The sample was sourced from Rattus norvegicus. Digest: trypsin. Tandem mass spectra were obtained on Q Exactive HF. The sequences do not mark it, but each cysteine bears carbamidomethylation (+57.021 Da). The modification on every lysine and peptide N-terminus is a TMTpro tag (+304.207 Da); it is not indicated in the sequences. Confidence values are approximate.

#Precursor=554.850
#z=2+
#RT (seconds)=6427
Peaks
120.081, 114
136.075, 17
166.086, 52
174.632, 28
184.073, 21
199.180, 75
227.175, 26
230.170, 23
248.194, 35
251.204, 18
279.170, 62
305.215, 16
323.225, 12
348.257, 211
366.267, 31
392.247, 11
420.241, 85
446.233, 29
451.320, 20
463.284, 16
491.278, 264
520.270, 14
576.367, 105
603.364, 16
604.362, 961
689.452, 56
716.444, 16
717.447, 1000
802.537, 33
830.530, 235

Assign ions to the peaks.
y1 166.086 | y2 279.170 | b3 604.362 | b4 717.447 | b5 830.530 | a3 576.367 | a4 689.452 | a5 802.537 | int LL-CO 199.180 | int LL 227.175 | immonium F 120.081 | cleaved tag 305.215

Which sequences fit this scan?
ELGLLIF (very likely, 85%)

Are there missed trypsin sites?
None present.